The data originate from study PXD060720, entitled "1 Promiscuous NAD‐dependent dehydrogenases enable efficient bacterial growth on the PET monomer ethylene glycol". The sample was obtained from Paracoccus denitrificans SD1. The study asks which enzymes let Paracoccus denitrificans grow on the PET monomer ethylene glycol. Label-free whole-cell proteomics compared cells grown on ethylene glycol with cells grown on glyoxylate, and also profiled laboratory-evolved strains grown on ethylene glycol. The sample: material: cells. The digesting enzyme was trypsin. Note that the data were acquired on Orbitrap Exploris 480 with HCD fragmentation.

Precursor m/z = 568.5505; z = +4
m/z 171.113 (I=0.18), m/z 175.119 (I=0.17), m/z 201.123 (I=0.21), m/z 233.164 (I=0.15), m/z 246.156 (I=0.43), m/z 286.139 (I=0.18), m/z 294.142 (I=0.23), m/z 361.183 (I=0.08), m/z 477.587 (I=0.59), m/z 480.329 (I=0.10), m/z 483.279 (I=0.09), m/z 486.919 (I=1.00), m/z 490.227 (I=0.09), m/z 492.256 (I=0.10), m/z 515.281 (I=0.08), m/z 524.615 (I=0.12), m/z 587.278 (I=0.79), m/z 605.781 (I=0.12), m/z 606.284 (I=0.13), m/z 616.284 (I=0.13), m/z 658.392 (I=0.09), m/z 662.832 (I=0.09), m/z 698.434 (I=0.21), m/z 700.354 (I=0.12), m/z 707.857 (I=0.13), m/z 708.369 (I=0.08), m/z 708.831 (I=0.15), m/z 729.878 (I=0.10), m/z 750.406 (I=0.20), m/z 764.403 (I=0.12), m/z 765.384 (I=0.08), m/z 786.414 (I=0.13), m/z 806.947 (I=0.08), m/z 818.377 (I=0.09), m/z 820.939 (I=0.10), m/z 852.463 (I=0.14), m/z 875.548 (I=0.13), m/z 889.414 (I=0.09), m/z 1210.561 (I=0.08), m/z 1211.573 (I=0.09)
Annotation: 175.119 = y1 +R, 246.156 = y2 +A, 361.183 = y3 +D, 490.227 = y4 +E, 587.278 = y5 +P, 294.142 = y5++, 480.329 = b4, 698.434 = b6 +FA, 729.878 = b13++, 786.414 = b14++ +I
Possible peptides: {"RPIIFALANPTPEILPEDAR with a calcium ion in place of two protons (+37.947 Da); the site is not settled": "possible"}